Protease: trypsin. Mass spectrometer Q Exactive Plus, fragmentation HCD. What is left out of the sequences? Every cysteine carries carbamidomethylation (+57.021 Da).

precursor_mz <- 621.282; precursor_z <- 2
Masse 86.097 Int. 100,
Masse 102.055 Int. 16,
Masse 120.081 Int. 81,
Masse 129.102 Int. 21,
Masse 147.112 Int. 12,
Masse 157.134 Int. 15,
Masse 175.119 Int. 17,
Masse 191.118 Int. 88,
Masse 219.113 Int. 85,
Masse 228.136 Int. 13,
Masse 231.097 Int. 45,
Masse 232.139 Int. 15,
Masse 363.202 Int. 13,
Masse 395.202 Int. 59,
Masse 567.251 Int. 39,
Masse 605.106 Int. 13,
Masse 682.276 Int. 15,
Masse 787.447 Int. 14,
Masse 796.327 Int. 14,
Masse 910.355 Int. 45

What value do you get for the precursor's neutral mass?
The expression (m/z − 1.00728) × 2 evaluates to 1240.549 Da.

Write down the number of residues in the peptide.
Residue count: 11.

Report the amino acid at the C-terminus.
Residue: arginine (R).

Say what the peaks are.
[(86.10, "immonium L/I"), (120.08, "immonium F"), (175.12, "y1"), (191.12, "a2"), (219.11, "b2"), (232.14, "y2"), (395.20, "y3"), (567.25, "y5"), (682.28, "y6"), (796.33, "y7"), (910.36, "y8")]

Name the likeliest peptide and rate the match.
AFLNNDGDYGR, probability 0.99